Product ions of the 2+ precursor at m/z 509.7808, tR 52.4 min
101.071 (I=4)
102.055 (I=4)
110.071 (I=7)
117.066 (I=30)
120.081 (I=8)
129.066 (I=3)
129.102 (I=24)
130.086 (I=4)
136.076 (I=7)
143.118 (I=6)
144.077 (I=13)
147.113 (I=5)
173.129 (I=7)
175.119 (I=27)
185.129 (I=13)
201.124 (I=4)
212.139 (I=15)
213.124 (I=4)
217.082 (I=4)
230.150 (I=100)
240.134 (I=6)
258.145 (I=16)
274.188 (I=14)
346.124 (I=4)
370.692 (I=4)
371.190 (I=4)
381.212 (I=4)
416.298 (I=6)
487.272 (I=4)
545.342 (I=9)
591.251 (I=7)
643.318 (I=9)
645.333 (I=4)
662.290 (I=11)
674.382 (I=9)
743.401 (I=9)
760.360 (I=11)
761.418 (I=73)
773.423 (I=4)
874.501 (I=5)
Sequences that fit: {"[Carbamidomethyl]-SLSEEIKR": "fair"}
Labelled peaks: y1 = 175.119, y3 = 416.298, y4 = 545.342, y5 = 674.382, y6 = 761.418, y6^2 = 381.212, y7 = 874.501, b2 = 258.145, y6-18 = 743.401, b2-18 = 240.134, a1 = 117.066, a2 = 230.150, int LS-28 = 173.129, int LS = 201.124, int SE = 217.082, int SEE = 346.124, imm(E) = 102.055

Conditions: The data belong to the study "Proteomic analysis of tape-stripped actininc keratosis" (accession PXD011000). The biological source of the sample is Homo sapiens. Conditions of this sample: material: skin stratum corneum (tape strip); clinical group: normal skin. The protease used was trypsin. The mass spectrometer used was Q Exactive, with HCD as the fragmentation method.